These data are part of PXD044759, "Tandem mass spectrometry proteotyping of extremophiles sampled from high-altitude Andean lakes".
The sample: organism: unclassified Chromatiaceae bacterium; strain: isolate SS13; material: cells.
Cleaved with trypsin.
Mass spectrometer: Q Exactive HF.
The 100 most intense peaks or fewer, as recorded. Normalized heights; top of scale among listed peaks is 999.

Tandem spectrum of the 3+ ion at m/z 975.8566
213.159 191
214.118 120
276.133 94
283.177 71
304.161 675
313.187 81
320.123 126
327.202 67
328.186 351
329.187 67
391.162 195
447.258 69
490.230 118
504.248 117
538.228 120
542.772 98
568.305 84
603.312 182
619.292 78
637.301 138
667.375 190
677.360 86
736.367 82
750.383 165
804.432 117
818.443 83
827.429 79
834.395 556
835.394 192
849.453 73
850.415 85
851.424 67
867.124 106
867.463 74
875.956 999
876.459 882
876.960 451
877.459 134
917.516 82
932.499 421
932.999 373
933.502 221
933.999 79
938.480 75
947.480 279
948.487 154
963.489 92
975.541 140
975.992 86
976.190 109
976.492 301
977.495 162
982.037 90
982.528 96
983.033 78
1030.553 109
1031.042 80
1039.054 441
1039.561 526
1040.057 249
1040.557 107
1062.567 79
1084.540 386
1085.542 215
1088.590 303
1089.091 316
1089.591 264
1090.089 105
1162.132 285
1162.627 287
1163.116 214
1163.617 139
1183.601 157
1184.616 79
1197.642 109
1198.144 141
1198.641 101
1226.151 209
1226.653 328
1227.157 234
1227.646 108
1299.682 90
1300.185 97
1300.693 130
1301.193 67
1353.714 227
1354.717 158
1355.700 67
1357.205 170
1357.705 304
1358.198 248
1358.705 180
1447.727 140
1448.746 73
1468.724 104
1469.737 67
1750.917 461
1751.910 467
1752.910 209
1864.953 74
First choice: IVDFGAFVNVLPGKDGLVHISQISDER, probability 99%
Formula: C132H209N35O40; Precursor mass error: +2.9 ppm; Share of listed intensity explained: 82%; Backbone bonds with an ion: 18 of 26; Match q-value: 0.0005
Ions assigned: 875.956 -> y16++, 876.459 -> y16++ iso1, 304.161 -> y2+, 834.395 -> y7+, 1039.561 -> y19++ iso1, 1751.910 -> y16+ iso1, 1750.917 -> y16+, 876.960 -> y16++ iso2, 1039.054 -> y19++, 932.499 -> y17++, 1084.540 -> y9+, 932.999 -> y17++ iso1, 328.186 -> b3+, 1226.653 -> y23++ iso1, 1089.091 -> y20++ iso1, 1357.705 -> y25++ iso1, 1088.590 -> y20++, 1162.627 -> y21++ iso1, 1162.132 -> y21++, 947.480 -> y8+, 1089.591 -> y20++ iso2, 1040.057 -> y19++ iso2, 1358.198 -> y25++ iso2, 1227.157 -> y23++ iso2, 1353.714 -> y12+, 933.502 -> y17++ iso2, 1085.542 -> y9+ iso1, 1752.910 -> y16+ iso2, 1226.151 -> y23++, 391.162 -> DFGA internal, 835.394 -> y7+ iso1, 213.159 -> b2+, 603.312 -> b6+, 1358.705 -> y25++ iso3, 1357.205 -> y25++, 750.383 -> b7+, 1354.717 -> y12+ iso1, 1183.601 -> y10+, 948.487 -> y8+ iso1, 1198.144 -> y22++ iso1, 877.459 -> y16++ iso3, 1300.693 -> y24++ iso2, 320.123 -> DFG internal, 214.118 -> VN internal, 1030.553 -> y19-NH3++, 1197.642 -> y22++, 1040.557 -> y19++ iso3, 1090.089 -> y20++ iso3, 1468.724 -> y13+, 1198.641 -> y22++ iso2, 542.772 -> y9++, 1300.185 -> y24++ iso1, 276.133 -> FGA internal, 963.489 -> b9+, 982.037 -> y18++, 1299.682 -> y24++, 677.360 -> y12++, 568.305 -> PGKDGL internal, 313.187 -> VNV internal, 827.429 -> y15++, 933.999 -> y17++ iso3, 1062.567 -> b10+, 849.453 -> b8+, 283.177 -> PGK internal, 1469.737 -> y13+ iso1, 1301.193 -> y24++ iso3, 327.202 -> NVL internal, 329.187 -> b3+ iso1